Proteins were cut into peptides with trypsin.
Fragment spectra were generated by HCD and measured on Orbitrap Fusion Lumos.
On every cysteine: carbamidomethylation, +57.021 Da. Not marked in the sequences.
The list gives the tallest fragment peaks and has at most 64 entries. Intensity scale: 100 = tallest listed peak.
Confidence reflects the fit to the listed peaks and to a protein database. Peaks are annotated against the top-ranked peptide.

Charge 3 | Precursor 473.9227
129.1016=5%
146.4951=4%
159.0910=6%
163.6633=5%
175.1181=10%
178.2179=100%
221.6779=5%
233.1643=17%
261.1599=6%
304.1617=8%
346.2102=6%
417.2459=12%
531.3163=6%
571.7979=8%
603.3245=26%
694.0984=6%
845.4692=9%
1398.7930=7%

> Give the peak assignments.
immonium W: 159.0910
y1: 175.1181
a2: 233.1643
b2: 261.1599
y2: 304.1617
y3: 417.2459
y4: 603.3245
y5: 845.4692

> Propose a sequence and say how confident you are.
FLQWK(gg)WLER, 99%

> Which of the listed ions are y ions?
y1, y2, y3, y4 and y5.